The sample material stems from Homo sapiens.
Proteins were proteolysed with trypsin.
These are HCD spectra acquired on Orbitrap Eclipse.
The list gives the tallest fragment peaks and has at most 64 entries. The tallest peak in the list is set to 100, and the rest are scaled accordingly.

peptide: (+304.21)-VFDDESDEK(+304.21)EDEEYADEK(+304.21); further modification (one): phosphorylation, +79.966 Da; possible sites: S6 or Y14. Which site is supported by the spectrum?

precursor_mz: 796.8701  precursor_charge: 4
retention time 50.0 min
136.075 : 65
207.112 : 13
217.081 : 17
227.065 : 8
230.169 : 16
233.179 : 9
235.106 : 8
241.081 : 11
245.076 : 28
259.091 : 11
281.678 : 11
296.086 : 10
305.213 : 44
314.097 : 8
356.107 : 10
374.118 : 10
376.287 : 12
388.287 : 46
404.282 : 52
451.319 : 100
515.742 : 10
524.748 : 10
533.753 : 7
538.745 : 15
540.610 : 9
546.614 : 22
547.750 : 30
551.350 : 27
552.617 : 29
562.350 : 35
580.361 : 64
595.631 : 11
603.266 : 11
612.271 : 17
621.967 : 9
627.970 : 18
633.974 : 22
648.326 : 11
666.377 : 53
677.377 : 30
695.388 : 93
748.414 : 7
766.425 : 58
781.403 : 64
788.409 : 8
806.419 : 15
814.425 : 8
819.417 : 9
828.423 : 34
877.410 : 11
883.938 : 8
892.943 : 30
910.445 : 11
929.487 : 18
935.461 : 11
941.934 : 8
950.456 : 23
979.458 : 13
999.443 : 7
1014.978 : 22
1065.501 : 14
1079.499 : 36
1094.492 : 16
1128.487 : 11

The site that agrees with b9^2 at 877.410, y5 at 929.487 and b13^2 at 1128.487 is S6 and not Y14. The site is S6, and the peptide is written (+304.21)-VFDDES(+79.97)DEK(+304.21)EDEEYADEK(+304.21).

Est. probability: 99%
Fragment matches: y1 (451.319), y3 (695.388), immonium Y (136.075), b4 (781.403), y2 (580.361), y4 (766.425), b3 (666.377), b1 (404.282), tag ion (305.213), b13-H3PO4^2 (1079.499), y2-H2O (562.350), b9-H3PO4^2 (828.423), y3-H2O (677.377), b10-H3PO4^2 (892.943), internal DE (245.076), b2 (551.350), b11-H3PO4^2 (950.456), b12-H3PO4^2 (1014.978), y5 (929.487), internal DE-CO (217.081), b7-H3PO4 (1094.492), internal DEK(+304.21)E (806.419), internal YA-CO (207.112), b6-H3PO4 (979.458), a1 (376.287), internal EE-H2O (241.081), y2-H2O^2 (281.678), b5 (910.445), b9^2 (877.410), b13^2 (1128.487), internal EE (259.091), internal EDE (374.118), internal EDE-H2O (356.107), b10^2 (941.934), internal DE-H2O (227.065), internal YA (235.106), y4-H2O (748.414), b11^2 (999.443)